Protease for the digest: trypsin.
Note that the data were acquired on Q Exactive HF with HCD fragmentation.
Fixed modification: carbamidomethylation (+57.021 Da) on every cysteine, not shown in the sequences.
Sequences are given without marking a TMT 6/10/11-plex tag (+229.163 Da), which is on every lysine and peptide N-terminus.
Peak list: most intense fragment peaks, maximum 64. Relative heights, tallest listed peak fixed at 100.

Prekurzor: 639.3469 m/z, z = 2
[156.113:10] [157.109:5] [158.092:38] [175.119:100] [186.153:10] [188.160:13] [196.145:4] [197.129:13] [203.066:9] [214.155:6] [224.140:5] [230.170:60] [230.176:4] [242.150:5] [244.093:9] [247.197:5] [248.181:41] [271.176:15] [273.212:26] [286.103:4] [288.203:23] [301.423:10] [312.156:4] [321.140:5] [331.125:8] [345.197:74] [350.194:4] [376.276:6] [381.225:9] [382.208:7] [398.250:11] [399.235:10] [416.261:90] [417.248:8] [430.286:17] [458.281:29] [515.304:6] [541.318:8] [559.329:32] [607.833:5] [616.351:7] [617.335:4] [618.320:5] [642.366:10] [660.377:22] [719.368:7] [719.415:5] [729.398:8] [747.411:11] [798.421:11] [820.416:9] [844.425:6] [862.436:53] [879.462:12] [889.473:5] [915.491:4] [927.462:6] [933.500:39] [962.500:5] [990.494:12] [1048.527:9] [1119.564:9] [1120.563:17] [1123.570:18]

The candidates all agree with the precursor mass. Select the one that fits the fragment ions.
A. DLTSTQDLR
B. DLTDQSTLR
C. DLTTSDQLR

Best fit: C
The b and y ion matches total 10 for A, 9 for B and 14 for C.

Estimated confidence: 0.99
Peak assignments: 157.109 is y1-H2O | 158.092 is y1-NH3 | 175.119 is y1 | 203.066 is int. SD | 214.155 is int. QL-CO | 230.170 is whole tag | 242.150 is int. QL | 244.093 is int. DQ | 271.176 is y2-NH3 | 288.203 is y2 | 331.125 is int. SDQ | 345.197 is b1 | 398.250 is y3-H2O | 399.235 is y3-NH3 | 416.261 is y3 | 430.286 is a2 | 458.281 is b2 | 541.318 is b3-H2O | 559.329 is b3 | 618.320 is y5 | 642.366 is b4-H2O | 660.377 is b4 | 719.368 is y6 | 719.415 is a5 | 729.398 is b5-H2O | 747.411 is b5 | 820.416 is y7 | 844.425 is b6-H2O | 862.436 is b6 | 915.491 is y8-H2O | 933.500 is y8 | 962.500 is a7 | 990.494 is b7